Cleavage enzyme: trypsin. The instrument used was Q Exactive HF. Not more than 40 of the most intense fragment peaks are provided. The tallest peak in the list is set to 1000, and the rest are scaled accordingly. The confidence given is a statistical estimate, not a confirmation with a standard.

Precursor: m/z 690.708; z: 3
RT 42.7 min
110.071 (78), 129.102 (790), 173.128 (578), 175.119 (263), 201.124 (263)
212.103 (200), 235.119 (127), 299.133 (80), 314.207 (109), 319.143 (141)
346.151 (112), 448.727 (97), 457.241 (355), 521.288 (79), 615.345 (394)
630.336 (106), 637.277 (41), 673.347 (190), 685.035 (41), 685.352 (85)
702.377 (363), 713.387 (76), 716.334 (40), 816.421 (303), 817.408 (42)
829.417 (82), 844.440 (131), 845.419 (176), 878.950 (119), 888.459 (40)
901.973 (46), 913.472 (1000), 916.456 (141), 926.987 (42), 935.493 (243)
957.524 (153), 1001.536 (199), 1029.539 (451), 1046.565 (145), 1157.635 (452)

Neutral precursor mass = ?
2069.102 Da, found by subtracting 1.00728 from the m/z and multiplying the difference by 3.

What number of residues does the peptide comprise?
Residue count: 18.

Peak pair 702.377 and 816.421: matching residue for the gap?
The match is asparagine (N): gap 114.044, residue mass 114.043.

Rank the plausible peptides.
- SLLMERDALKPNSPLTER	99%

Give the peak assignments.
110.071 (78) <n/a>, 129.102 (790) <n/a>, 173.128 (578) <a2>, 175.119 (263) <y1>, 201.124 (263) <b2>
212.103 (200) <internal PN>, 235.119 (127) <n/a>, 299.133 (80) <internal PNS>, 314.207 (109) <b3>, 319.143 (141) <n/a>
346.151 (112) <n/a>, 448.727 (97) <y8-NH3(2+)>, 457.241 (355) <y8(2+)>, 521.288 (79) <y9(2+)>, 615.345 (394) <y5>
630.336 (106) <n/a>, 637.277 (41) <n/a>, 673.347 (190) <n/a>, 685.035 (41) <p-NH3(3+)>, 685.352 (85) <y6-NH3>
702.377 (363) <y6>, 713.387 (76) <n/a>, 716.334 (40) <n/a>, 816.421 (303) <y7>, 817.408 (42) <n/a>
829.417 (82) <n/a>, 844.440 (131) <n/a>, 845.419 (176) <b7>, 878.950 (119) <y15(2+)>, 888.459 (40) <a8>
901.973 (46) <n/a>, 913.472 (1000) <y8>, 916.456 (141) <b8>, 926.987 (42) <y16-NH3(2+)>, 935.493 (243) <y16(2+)>
957.524 (153) <n/a>, 1001.536 (199) <n/a>, 1029.539 (451) <b9>, 1046.565 (145) <n/a>, 1157.635 (452) <b10>

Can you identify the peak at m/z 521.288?
The ion at m/z 521.288 is y9(2+), corresponding to the last 9 residues (KPNSPLTER), charge 2+.

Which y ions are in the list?
y1, y5, y6, y7, y8, y9, y15 and y16.

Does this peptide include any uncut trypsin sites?
1, on the C-terminal side of R6.

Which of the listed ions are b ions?
b2, b3, b7, b8, b9 and b10.